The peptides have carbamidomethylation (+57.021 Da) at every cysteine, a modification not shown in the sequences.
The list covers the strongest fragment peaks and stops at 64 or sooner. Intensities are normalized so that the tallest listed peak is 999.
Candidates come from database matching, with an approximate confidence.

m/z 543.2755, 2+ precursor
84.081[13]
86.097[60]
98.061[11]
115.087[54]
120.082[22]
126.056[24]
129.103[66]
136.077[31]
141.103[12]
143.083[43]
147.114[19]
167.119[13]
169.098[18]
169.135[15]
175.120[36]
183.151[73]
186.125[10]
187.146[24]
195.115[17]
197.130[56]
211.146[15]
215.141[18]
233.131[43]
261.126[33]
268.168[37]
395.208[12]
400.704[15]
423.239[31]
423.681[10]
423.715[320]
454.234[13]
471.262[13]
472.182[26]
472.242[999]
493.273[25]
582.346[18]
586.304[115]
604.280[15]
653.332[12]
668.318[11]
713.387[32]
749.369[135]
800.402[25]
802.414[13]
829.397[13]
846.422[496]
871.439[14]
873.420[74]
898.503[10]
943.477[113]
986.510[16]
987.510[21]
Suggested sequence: AAPPYYTFR
Certainty: 99%
Modifications: none
Calculated mass: 1084.5342 Da
Precursor mass error: +2.1 ppm
Share of listed intensity explained: 76%
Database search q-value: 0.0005
Specificity: one end was not made by the enzyme
Order not shown by the fragments: T7-F8
Fragment ions:
84.081[13] n/a
86.097[60] n/a
98.061[11] n/a
115.087[54] a_2
120.082[22] imm. F
126.056[24] n/a
129.103[66] n/a
136.077[31] imm. Y
141.103[12] int AP-28
143.083[43] b_2
147.114[19] n/a
167.119[13] int PP-28
169.098[18] int AP
169.135[15] n/a
175.120[36] y_1
183.151[73] n/a
186.125[10] n/a
187.146[24] n/a
195.115[17] int PP
197.130[56] n/a
211.146[15] n/a
215.141[18] n/a
233.131[43] int PY-28
261.126[33] int PY
268.168[37] n/a
395.208[12] n/a
400.704[15] n/a
423.239[31] y_3
423.681[10] n/a
423.715[320] y_6^2
454.234[13] n/a
471.262[13] n/a
472.182[26] n/a
472.242[999] y_7^2
493.273[25] n/a
582.346[18] n/a
586.304[115] y_4
604.280[15] n/a
653.332[12] n/a
668.318[11] n/a
713.387[32] n/a
749.369[135] y_5
800.402[25] n/a
802.414[13] n/a
829.397[13] y_6-17
846.422[496] y_6
871.439[14] n/a
873.420[74] n/a
898.503[10] n/a
943.477[113] y_7
986.510[16] n/a
987.510[21] n/a

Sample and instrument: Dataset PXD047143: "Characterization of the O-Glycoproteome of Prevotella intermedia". The biological material was derived from Prevotella intermedia ATCC 25611 = DSM 20706. Sample conditions: strain: ATCC 25611. Digestion was done with trypsin. Run on Orbitrap Fusion Lumos.